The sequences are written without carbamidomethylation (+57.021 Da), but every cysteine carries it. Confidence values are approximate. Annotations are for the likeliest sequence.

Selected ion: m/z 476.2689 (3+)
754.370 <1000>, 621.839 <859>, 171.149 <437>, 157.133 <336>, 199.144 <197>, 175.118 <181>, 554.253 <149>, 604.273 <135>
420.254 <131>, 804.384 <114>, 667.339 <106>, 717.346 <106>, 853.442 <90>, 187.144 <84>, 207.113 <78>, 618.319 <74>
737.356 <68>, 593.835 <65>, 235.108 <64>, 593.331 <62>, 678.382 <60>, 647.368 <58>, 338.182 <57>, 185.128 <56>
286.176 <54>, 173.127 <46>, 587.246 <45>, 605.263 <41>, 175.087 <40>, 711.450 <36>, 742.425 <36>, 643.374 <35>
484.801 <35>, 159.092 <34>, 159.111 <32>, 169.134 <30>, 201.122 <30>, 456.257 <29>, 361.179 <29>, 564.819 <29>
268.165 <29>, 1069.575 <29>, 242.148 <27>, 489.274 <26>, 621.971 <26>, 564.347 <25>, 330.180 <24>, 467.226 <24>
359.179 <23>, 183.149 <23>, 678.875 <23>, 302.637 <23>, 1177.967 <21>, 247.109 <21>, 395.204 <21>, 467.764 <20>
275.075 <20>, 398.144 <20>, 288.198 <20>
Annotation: 157.13 a2; 175.12 y1; 185.13 b2; 242.15 b3; 288.20 y2; 484.80 y8 2+; 564.82 y9 2+; 593.33 y10 2+; 593.84 y10 2+ isotope; 621.84 y11 2+; 678.38 y12 2+; 711.45 y6
Putative peptide: ALGGCTRPNVILR
Estimated probability: 99%
PTMs: only the fixed ones
Calculated monoisotopic mass: 1425.7875 Da
Precursor error: -1.8 ppm
Bond coverage: 8 of 12
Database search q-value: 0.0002
Residues whose order the peaks leave open: T6-R7, P8-I11
Probably co-isolated: VVSLSEYR, 2+, precursor 476.76. Ions: 199.14 b2; 286.18 b3; 338.18 y2; 467.23 y3; 554.25 y4; 667.34 y5; 754.37 y6; 853.44 y7

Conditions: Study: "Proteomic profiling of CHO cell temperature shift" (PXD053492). The sample originates from Cricetulus griseus. Experimental condition: strain: CHO-K1 (monoclonal antibody producing); material: cells; medium: SFM-II; treatment: temperature shift to 31 °C. Cleaved with trypsin. The instrument in this experiment was Orbitrap Eclipse; ions were fragmented by HCD.